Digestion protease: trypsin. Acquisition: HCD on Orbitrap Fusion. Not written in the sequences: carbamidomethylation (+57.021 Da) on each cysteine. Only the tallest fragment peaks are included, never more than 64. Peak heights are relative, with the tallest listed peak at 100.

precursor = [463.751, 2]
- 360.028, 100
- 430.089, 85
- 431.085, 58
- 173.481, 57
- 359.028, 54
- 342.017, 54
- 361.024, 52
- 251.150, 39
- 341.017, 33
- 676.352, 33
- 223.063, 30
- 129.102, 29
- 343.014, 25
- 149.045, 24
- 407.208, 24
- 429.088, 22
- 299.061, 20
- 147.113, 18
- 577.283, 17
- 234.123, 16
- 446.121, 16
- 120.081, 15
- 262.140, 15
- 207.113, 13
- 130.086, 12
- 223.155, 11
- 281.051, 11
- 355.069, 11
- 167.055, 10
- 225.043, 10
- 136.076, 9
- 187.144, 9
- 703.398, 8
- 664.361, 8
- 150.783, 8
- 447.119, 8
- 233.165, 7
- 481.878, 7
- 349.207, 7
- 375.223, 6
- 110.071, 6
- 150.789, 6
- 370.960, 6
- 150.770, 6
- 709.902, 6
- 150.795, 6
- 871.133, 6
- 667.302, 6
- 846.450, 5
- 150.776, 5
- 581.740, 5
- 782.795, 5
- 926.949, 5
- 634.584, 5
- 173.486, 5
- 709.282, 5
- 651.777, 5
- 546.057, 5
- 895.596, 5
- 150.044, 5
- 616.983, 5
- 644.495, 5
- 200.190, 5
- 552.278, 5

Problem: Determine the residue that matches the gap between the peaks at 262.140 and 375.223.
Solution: Peak-to-peak difference 113.083; matches leucine or isoleucine (L/I), residue mass 113.084.

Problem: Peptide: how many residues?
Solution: 8 residues in total.

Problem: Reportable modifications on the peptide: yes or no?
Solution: No modifications to list.

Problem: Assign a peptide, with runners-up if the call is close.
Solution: LHVSDLDK (prob. 0.99)

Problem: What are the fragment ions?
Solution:
- y1, 147.113
- y2, 262.140
- y3, 375.223
- y5, 577.283
- y6, 676.352
- y7++, 407.208
- b2, 251.150
- b5, 552.278
- y1-H2O, 129.102
- y1-NH3, 130.086
- a2, 223.155
- immonium H, 110.071

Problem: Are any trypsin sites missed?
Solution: None.

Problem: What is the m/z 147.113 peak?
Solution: The m/z 147.113 peak is y1, meaning the last residue (K), charge 1+.

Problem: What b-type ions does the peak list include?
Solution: b2 and b5.